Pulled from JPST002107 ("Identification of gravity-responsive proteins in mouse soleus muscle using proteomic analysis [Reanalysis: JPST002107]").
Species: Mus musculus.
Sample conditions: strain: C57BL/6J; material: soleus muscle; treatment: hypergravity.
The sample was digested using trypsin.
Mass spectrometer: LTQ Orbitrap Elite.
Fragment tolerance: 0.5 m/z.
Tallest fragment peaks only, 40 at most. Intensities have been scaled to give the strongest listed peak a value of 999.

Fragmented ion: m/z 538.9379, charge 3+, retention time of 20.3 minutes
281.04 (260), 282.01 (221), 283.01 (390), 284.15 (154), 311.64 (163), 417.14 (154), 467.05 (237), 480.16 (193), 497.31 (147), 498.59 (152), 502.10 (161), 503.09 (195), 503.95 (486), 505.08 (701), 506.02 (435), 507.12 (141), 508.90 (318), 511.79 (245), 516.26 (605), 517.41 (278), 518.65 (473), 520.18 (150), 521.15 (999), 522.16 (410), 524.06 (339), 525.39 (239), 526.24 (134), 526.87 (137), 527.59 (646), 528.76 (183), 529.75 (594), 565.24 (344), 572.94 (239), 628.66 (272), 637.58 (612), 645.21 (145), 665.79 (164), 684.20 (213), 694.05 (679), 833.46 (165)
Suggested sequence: (cam)-GNIETNHNLPPSHK
Confidence: outside chance
Observed mass: 1613.792 Da
Annotated peaks:
281.04 260 unassigned
282.01 221 unassigned
283.01 390 unassigned
284.15 154 unassigned
311.64 163 unassigned
417.14 154 unassigned
467.05 237 unassigned
480.16 193 unassigned
497.31 147 unassigned
498.59 152 unassigned
502.10 161 unassigned
503.09 195 unassigned
503.95 486 unassigned
505.08 701 unassigned
506.02 435 unassigned
507.12 141 unassigned
508.90 318 unassigned
511.79 245 unassigned
516.26 605 unassigned
517.41 278 unassigned
518.65 473 unassigned
520.18 150 unassigned
521.15 999 unassigned
522.16 410 unassigned
524.06 339 unassigned
525.39 239 unassigned
526.24 134 unassigned
526.87 137 unassigned
527.59 646 unassigned
528.76 183 unassigned
529.75 594 unassigned
565.24 344 y5
572.94 239 y10^2
628.66 272 unassigned
637.58 612 y11^2
645.21 145 unassigned
665.79 164 unassigned
684.20 213 unassigned
694.05 679 y12^2
833.46 165 unassigned